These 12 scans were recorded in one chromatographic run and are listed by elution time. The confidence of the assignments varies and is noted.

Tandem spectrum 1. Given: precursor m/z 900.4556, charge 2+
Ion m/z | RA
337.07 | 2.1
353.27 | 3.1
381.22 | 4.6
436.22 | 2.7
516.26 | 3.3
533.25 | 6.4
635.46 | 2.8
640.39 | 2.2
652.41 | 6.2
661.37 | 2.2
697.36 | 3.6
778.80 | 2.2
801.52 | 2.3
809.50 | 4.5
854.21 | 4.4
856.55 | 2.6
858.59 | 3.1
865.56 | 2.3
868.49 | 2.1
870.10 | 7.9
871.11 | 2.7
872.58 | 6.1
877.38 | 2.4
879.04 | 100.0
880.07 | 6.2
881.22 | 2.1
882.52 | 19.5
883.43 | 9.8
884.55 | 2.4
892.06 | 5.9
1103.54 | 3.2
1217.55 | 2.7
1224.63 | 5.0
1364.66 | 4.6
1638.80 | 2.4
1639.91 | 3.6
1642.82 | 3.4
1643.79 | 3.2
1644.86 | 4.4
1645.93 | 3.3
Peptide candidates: no peptide assigned
Neutral mass: 1798.897 Da

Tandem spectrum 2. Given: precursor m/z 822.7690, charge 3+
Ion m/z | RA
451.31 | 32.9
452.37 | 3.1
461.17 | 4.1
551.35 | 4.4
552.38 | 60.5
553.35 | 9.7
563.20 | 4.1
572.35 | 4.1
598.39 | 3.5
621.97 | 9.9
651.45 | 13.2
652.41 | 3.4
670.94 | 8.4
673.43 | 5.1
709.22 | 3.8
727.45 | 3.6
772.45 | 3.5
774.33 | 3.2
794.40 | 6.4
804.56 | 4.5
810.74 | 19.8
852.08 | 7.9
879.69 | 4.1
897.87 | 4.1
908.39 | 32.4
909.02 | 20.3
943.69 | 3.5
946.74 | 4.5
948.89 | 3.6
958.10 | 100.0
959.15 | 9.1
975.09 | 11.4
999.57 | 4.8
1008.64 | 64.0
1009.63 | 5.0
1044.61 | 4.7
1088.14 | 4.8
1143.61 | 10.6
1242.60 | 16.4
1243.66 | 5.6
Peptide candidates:
- (tmtpro)-ASMDFSTVVSEEDLVTK(tmtpro) - 0.99
Chemical formula: C95[13C]14H178N20[15N]4O37S
Neutral mass: 2465.285 Da
Peak identities: {"b15++": 958.10, "y6": 1008.64, "y2": 552.38, "y1": 451.31, "b14++": 908.39, "b9": 1242.60, "y3": 651.45, "b8": 1143.61, "b9++": 621.97, "y2 iso1": 553.35, "b13++": 852.08, "b12++": 794.40, "b9 iso1": 1243.66, "y6 iso1": 1009.63, "b16-H2O++": 999.57, "b7": 1044.61, "b8++": 572.35, "b4": 709.22, "y3 iso1": 652.41, "y1 iso1": 452.37}

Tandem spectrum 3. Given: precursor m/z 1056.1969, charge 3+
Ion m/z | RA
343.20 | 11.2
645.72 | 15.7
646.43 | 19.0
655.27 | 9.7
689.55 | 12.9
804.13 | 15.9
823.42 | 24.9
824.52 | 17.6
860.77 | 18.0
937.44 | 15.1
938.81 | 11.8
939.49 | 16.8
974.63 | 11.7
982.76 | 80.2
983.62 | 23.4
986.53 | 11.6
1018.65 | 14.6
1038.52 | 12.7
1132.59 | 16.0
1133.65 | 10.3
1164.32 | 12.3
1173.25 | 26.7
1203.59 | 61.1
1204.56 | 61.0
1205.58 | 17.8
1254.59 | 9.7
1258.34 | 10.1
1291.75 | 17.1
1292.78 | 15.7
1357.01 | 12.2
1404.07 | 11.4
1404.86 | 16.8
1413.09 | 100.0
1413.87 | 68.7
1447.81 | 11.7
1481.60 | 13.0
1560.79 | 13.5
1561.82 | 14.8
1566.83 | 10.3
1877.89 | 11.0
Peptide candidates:
- (tmtpro)-SVTDYDFAPFLNN(deam)SPQQNPAAQIPAR - 0.30
- (tmtpro)-SVTDYDFAPFLNNSPQQ(deam)NPAAQIPAR - 0.20
- (tmtpro)-SVTDYDFAPFLN(deam)NSPQQNPAAQIPAR - 0.15
- (tmtpro)-SVTDYDFAPFLNNSPQ(deam)QNPAAQIPAR - 0.15
Neutral mass: 3165.569 Da
Peak identities, taking the likeliest candidate: {"b23++": 1413.09, "y18++": 982.76, "b8": 1203.59, "y8": 823.42, "y16++": 860.77, "b7": 1132.59, "y15++": 804.13, "y9": 937.44, "b11 iso1": 1561.82, "b11": 1560.79, "y13++": 689.55, "b14++": 938.81, "b10": 1447.81, "y3": 343.20, "b7 iso1": 1133.65, "y6": 655.27}

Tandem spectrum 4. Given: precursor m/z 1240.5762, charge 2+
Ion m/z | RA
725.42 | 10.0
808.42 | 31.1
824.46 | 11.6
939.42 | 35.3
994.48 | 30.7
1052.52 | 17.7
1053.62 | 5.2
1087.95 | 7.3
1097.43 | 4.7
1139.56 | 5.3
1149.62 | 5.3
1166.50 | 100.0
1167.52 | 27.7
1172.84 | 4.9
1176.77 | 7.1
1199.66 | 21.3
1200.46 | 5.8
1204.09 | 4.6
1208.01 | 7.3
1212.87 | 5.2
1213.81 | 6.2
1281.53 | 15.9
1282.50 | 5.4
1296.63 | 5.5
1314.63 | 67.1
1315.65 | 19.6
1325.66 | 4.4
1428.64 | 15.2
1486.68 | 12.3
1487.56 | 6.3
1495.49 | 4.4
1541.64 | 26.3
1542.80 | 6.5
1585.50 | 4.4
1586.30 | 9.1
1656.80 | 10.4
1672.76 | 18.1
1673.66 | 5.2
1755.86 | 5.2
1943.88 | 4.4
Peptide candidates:
- (tmtpro)-TMGMVDIFN(deam)GDADLSGMTGSR - 0.90
Chemical formula: C96[13C]7H167N25[15N]2O37S3
Neutral mass: 2479.138 Da
Peak identities: {"y12": 1166.50, "b9": 1314.63, "b6": 939.42, "y8": 808.42, "y10": 994.48, "y12 iso1": 1167.52, "y15": 1541.64, "b8": 1199.66, "b9 iso1": 1315.65, "b13": 1672.76, "b7": 1052.52, "y13": 1281.53, "y14": 1428.64, "b11": 1486.68, "b5": 824.46, "y16": 1656.80, "b4": 725.42, "y15 iso1": 1542.80, "b11 iso1": 1487.56, "b9-H2O": 1296.63, "y13 iso1": 1282.50, "y12-NH3": 1149.62, "y17": 1755.86, "b7 iso1": 1053.62, "b13 iso1": 1673.66, "y19": 1943.88}

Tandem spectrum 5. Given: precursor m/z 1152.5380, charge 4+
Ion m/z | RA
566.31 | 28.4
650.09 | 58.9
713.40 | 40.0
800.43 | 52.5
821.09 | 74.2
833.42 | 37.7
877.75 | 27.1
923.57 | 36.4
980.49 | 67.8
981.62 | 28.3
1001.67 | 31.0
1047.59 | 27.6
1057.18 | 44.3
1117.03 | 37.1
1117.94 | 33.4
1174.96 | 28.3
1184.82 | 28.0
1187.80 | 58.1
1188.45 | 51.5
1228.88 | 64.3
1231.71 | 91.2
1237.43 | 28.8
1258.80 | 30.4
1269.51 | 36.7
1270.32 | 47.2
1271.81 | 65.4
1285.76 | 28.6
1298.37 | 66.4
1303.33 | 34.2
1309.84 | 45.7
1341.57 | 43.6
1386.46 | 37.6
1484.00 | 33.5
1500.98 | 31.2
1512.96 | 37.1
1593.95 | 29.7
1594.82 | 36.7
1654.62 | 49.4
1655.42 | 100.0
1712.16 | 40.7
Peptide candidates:
- (tmtpro)-NEGIDLTHN(deam)PEFTTC(cam)EFYMAYADYHDLMEITEK(tmtpro) - 0.60
- (tmtpro)-NEGIDLTHNPEFTTC(cam)EFYMAYADYHDLMEITEK(tmtpro) with an M+1 precursor - 0.10
Neutral mass: 4606.123 Da
Peak identities, taking the likeliest candidate: {"y26+++": 1187.80, "b30+++": 1309.84, "y25++": 1712.16, "b5": 833.42, "b32+++": 1386.46, "b23++": 1512.96, "b24++": 1594.82, "y5": 923.57, "b19++": 1303.33, "b18++": 1237.43, "b8": 1184.82, "b7": 1047.59}

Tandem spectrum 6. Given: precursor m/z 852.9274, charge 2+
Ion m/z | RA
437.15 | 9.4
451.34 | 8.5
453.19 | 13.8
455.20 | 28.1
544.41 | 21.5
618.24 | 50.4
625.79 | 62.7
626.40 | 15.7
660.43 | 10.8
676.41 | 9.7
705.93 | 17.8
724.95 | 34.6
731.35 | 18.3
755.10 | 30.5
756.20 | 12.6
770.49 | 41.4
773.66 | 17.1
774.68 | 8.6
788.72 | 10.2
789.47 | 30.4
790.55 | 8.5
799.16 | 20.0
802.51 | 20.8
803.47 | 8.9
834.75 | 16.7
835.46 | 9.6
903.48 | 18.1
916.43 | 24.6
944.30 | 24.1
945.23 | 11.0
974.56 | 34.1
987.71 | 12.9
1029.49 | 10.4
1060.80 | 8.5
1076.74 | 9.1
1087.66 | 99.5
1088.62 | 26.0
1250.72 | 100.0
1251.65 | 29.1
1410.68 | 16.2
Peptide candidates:
- (tmtpro)-EELLNALYC(cam)EF - 0.99
Chemical formula: C71[13C]7H118N14[15N]2O24S
Neutral mass: 1703.840 Da
Peak identities: {"b8": 1250.72, "b7": 1087.66, "y4": 618.24, "b6": 974.56, "b4": 789.47, "b8 iso1": 1251.65, "y3": 455.20, "b7 iso1": 1088.62, "y7": 916.43, "y6": 802.51, "y5": 731.35, "b5": 903.48, "b9": 1410.68, "y8": 1029.49, "b3": 676.41, "y3-H2O": 437.15, "y6 iso1": 803.47, "b4 iso1": 790.55}

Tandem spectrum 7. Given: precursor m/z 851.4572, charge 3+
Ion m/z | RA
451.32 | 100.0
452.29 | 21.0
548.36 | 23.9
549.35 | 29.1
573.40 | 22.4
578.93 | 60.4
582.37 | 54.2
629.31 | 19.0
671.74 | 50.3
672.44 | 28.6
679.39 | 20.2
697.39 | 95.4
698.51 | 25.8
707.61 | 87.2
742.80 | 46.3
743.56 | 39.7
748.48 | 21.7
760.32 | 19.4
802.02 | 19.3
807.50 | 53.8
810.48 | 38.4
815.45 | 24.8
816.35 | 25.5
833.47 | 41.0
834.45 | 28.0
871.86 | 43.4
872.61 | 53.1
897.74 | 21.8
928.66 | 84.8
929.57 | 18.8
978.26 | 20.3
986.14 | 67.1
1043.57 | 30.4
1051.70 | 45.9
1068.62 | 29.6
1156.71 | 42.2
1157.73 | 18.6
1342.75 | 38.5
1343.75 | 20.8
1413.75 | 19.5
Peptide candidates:
- (tmtpro)-PAEELAQLWAAEELDMK(tmtpro) - 0.99
Chemical formula: C102[13C]14H184N22[15N]4O35S
Neutral mass: 2551.350 Da
Peak identities: {"y1": 451.32, "y3": 697.39, "b10++": 707.61, "b14++": 928.66, "b15++": 986.14, "b8++": 578.93, "y2": 582.37, "b12++": 807.50, "b9++": 671.74, "b11++": 742.80, "b16++": 1051.70, "b13++": 871.86, "b8": 1156.71, "b9": 1342.75, "y4": 810.48, "b7": 1043.57, "y6": 1068.62, "y3 iso1": 698.51, "y1 iso1": 452.29, "b9 iso1": 1343.75, "y3-H2O": 679.39, "b10": 1413.75, "b8 iso1": 1157.73}

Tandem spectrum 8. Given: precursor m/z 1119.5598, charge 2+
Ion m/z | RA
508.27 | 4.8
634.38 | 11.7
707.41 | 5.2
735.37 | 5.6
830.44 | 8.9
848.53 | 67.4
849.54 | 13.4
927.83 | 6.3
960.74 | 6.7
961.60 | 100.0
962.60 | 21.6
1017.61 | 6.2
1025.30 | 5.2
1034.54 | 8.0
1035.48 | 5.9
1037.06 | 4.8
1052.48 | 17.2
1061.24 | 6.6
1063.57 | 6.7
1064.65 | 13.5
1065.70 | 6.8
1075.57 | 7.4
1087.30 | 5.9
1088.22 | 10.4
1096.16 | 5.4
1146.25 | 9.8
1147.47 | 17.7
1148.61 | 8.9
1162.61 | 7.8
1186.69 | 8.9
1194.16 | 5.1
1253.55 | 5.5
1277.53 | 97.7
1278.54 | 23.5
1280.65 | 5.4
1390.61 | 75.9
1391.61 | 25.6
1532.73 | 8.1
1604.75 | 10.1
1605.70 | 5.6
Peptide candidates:
- (tmtpro)-ETVTILPGASFFSSDESF - 0.90
Chemical formula: C96[13C]7H153N19[15N]2O34
Neutral mass: 2237.105 Da
Peak identities: {"b6": 961.60, "y12": 1277.53, "y13": 1390.61, "b5": 848.53, "y13 iso1": 1391.61, "y12 iso1": 1278.54, "b6 iso1": 962.60, "y9": 1052.48, "b5 iso1": 849.54, "b3": 634.38, "y15": 1604.75, "b5-H2O": 830.44, "b9": 1186.69, "y11-H2O": 1162.61, "y15 iso1": 1605.70, "b4": 735.37, "a4": 707.41}

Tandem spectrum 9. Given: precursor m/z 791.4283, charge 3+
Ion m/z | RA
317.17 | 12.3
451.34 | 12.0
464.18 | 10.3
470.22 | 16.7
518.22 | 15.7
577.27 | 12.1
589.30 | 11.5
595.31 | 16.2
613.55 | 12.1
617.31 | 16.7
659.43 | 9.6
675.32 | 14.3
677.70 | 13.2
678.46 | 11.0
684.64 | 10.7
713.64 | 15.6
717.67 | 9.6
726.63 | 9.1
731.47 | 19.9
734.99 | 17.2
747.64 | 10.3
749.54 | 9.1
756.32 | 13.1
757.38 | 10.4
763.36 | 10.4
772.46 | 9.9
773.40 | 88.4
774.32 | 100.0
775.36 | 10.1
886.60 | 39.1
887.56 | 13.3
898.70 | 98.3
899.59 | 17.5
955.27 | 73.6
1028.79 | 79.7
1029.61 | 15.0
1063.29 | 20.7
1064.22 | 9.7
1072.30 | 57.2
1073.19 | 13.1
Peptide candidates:
- (tmtpro)-LQLLNPEIEAEQILM(ox)SPN - 0.90
Chemical formula: C98[13C]7H175N23[15N]2O34S
Neutral mass: 2371.263 Da
Peak identities: {"b13++": 898.70, "b15++": 1028.79, "b14++": 955.27, "b16++": 1072.30, "b5": 886.60, "b16-H2O++": 1063.29, "b10++": 713.64, "b5 iso1": 887.56, "y3": 317.17, "y5": 577.27, "y4": 464.18, "b4": 772.46, "b3": 659.43}

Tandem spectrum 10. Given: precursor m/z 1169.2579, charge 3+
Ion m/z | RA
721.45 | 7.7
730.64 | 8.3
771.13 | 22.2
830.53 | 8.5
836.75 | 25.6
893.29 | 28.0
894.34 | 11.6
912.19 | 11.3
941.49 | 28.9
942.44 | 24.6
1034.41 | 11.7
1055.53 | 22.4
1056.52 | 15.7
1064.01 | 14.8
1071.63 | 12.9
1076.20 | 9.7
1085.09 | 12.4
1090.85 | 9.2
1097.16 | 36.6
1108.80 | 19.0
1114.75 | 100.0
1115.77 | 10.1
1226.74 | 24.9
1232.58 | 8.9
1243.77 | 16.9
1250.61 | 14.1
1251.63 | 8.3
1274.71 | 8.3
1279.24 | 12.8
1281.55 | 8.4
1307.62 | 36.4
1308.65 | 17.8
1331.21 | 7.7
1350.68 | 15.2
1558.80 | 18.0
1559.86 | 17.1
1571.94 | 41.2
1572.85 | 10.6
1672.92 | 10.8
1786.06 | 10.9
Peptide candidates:
- (tmtpro)-AGGLGINLATADTVIIYDSDWNPHNDIQAF - 0.60
Neutral mass: 3504.752 Da
Peak identities: {"y8": 941.49, "b16++": 893.29, "b15++": 836.75, "y9": 1055.53, "y13 or b14": 1558.80, "b11": 1243.77, "y9 iso1": 1056.52, "b9": 1071.63, "b13++": 730.64, "b23++": 1331.21, "b13-H2O++": 721.45}

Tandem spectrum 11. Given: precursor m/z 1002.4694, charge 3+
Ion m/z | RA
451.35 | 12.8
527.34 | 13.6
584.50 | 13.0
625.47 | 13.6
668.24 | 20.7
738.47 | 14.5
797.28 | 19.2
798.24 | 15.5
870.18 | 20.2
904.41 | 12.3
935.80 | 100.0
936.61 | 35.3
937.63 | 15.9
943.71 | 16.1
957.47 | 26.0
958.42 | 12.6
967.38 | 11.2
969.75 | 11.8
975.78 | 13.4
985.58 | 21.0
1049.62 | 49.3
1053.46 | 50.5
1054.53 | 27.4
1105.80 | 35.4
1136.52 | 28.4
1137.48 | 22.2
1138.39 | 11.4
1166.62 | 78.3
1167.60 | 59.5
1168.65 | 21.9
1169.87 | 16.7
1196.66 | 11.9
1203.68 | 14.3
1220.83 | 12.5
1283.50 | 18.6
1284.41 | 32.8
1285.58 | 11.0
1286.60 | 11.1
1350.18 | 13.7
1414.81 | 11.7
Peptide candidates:
- (tmtpro)-SGSSMEAVLPIMSQFPEIETC(cam)VEC(cam) - 0.90
Chemical formula: C121[13C]7H206N28[15N]2O44S4
Neutral mass: 3004.386 Da
Peak identities: {"b15++": 935.80, "b9": 1166.62, "b9 iso1": 1167.60, "b8": 1053.46, "y9": 1136.52, "b8 iso1": 1054.53, "y9 iso1": 1137.48, "y5": 668.24, "y6": 797.28, "y10": 1283.50, "b8++": 527.34}

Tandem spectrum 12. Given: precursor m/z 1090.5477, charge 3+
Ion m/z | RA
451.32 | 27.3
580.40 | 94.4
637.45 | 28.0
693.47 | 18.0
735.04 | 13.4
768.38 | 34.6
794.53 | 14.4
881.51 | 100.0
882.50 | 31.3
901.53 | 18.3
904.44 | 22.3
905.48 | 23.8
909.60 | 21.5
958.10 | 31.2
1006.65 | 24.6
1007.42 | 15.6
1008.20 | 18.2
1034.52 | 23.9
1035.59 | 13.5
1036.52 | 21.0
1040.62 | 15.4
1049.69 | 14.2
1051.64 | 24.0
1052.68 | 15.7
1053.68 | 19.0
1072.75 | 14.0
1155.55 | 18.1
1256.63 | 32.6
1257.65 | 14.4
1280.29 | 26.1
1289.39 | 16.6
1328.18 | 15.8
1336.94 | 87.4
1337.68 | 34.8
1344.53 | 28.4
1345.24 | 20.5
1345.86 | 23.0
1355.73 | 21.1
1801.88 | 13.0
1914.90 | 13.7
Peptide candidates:
- (tmtpro)-NFAMIGLGC(triox)GEGGEIIVTDMDTIEK(tmtpro) - 0.80
Neutral mass: 3268.621 Da
Peak identities: {"b5": 881.51, "y2": 580.40, "b23-H2O++": 1336.94, "y9-H2O": 1337.68, "b4": 768.38, "y8": 1256.63, "b5 iso1": 882.50, "b16++": 958.10, "b3": 637.45, "y1": 451.32, "b22-H2O++": 1280.29, "b7": 1051.64, "b7-NH3": 1034.52, "b23++": 1345.86, "y14-NH3++ or y14-H2O++": 904.44, "y5": 909.60, "y9": 1355.73, "b15++": 901.53, "y7": 1155.55, "y3": 693.47, "b22++": 1289.39, "b7 iso1": 1052.68, "y6": 1040.62, "y8 iso1": 1257.65, "y4": 794.53, "y17-H2O++": 1072.75, "b16": 1914.90, "b7-NH3 iso1": 1035.59, "y10++": 735.04, "b15": 1801.88}

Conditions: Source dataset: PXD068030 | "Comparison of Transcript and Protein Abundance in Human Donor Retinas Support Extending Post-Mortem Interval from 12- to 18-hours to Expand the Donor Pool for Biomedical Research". The sample derives from Homo sapiens. Sample details: material: retina (macular punch inferior to fovea); mixed in multiplex: post-mortem interval 12 h and 18 h, 7 donors; fraction: high pH fraction 26% acetonitrile. Proteolytic enzyme: trypsin. These are CID spectra acquired on Orbitrap Eclipse. MS2 resolution: low (0.5 m/z tolerance).